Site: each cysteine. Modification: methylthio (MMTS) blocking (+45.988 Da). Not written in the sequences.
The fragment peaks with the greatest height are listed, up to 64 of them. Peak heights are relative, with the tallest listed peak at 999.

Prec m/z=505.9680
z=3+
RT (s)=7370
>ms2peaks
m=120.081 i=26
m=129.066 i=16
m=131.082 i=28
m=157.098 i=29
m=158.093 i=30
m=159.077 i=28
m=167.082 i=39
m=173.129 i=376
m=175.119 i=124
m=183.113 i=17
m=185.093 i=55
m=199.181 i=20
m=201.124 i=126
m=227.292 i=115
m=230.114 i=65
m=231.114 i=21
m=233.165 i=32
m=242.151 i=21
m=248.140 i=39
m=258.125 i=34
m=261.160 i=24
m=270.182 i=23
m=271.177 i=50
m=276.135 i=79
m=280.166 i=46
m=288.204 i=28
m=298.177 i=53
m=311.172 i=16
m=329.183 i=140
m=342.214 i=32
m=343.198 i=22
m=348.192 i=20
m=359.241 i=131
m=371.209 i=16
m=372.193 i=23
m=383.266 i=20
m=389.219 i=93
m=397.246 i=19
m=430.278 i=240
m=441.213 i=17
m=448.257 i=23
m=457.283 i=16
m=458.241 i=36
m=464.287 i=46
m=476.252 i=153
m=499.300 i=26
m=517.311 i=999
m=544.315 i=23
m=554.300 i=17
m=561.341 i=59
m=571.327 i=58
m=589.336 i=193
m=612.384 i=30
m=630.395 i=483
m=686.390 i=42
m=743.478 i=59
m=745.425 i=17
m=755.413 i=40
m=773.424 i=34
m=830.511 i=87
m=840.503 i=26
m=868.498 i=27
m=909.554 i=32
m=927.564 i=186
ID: SLQFLPSIISAALR
Estimated probability: 0.99
Theoretical neutral mass: 1514.8821 Da; Mass error: +0.1 ppm; Explained intensity: 92%; Neutral mass: 1514.882 Da; Residues the ladder does not order: S1-L2
Assignments: 517.311: y5 | 630.395: y6 | 173.129: a2 | 430.278: y4 | 589.336: b5 | 927.564: y9 | 476.252: b4 | 329.183: b3 | 359.241: y3 | 201.124: b2 | 175.119: y1 | 389.219: int(LQF) | 830.511: y8 | 276.135: int(QF) | 230.114: int(SAA) | 743.478: y7 | 561.341: a5 | 571.327: b5-H2O | 185.093: int(PS) | 298.177: int(LPS) | 271.177: y2-NH3 | 280.166: int(LPS-H2O) | 464.287: y9 2+ | 686.390: b6 | 755.413: b7-H2O | 167.082: int(PS-H2O) | 248.140: int(QF-CO) | 458.241: b4-H2O | 773.424: b7 | 233.165: int(FL-CO) | 909.554: y9-H2O | 342.214: y3-NH3 | 158.093: y1-NH3 | 612.384: y6-H2O | 157.098: int(PS-CO) | 131.082: int(SA-CO) | 159.077: int(SA) | 288.204: y2 | 868.498: b8-H2O | 499.300: y5-H2O | 120.081: immonium F | 261.160: int(FL) | 448.257: a4 | 343.198: int(ISAA) | 242.151: int(LQ) | 183.113: b2-H2O | 745.425: a7 | 311.172: b3-H2O

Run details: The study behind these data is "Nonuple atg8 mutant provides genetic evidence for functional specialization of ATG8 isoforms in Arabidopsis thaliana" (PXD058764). Taxonomy: Arabidopsis thaliana. Experimental condition: strain: Col-0; material: seedlings, 7-day-old; extract: streptavidin pull-down of biotinylated proteins, on-bead trypsin digest. The protease used was trypsin. The measurements used Orbitrap Exploris 480 as the mass spectrometer and HCD for fragmentation.